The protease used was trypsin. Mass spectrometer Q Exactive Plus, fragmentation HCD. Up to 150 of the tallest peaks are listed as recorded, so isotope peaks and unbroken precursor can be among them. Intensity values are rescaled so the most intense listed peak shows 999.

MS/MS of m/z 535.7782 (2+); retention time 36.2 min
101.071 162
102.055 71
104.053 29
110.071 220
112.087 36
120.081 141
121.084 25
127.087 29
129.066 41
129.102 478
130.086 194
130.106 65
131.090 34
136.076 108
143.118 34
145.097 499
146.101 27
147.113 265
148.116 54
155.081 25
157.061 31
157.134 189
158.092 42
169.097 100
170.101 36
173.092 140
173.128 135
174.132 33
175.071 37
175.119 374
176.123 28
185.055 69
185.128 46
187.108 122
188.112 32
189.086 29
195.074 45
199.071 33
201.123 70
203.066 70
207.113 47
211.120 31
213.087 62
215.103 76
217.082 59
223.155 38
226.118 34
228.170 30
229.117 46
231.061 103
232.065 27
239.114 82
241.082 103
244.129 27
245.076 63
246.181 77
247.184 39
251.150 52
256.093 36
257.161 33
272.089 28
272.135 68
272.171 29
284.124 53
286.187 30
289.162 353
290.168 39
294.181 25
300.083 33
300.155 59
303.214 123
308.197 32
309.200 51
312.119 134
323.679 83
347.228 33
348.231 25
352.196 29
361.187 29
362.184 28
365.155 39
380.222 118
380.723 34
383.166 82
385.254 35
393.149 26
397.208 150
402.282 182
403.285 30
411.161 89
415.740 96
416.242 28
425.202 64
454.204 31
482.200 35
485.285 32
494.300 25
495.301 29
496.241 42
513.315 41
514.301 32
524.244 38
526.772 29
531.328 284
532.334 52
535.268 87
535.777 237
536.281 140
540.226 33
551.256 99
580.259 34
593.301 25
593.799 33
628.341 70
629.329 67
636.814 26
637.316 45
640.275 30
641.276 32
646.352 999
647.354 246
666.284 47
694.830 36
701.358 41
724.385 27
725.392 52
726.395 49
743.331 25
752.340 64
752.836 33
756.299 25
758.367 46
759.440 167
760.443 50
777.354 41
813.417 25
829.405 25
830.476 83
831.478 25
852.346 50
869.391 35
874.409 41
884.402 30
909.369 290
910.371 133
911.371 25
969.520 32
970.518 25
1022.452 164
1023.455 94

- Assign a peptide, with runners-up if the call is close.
  (pyro)-QEAIDEVKR - very strong

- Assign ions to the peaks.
  175.119 [y1] | 303.214 [y2] | 402.282 [y3] | 531.328 [y4] | 646.352 [y5] | 323.679 [y5(2+)] | 759.440 [y6] | 380.222 [y6(2+)] | 830.476 [y7] | 415.740 [y7(2+)] | 241.082 [b2] | 312.119 [b3] | 425.202 [b4] | 540.226 [b5] | 158.092 [y1-NH3] | 286.187 [y2-NH3] | 385.254 [y3-NH3] | 513.315 [y4-H2O] | 514.301 [y4-NH3] | 257.161 [y4-H2O(2+)] | 628.341 [y5-H2O] | 629.329 [y5-NH3] | 213.087 [a2] | 284.124 [a3] | 397.208 [a4] | 526.772 [prec-H2O(2+)] | 535.777 [prec(2+)] | 300.155 [AID internal] | 101.071 [immonium Q] | 102.055 [immonium E] | 112.087 [immonium R-NH3] | 176.123 [y1 M+1] | 380.723 [y6(2+) M+1] | 403.285 [y3 M+1] | 416.242 [y7(2+) M+1] | 532.334 [y4 M+1] | 536.281 [prec(2+) M+1] | 647.354 [y5 M+1] | 760.443 [y6 M+1] | 831.478 [y7 M+1]

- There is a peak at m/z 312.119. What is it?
  mz=312.119; ion=b3; description=the first 3 residues (QEA), charge 1+

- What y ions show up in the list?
  y1, y2, y3, y4, y5, y6 and y7.

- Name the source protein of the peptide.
  Rab GTPase-binding effector protein 1 (RABEP1, Q15276), residues 100 to 108.

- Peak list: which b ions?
  b2, b3, b4 and b5.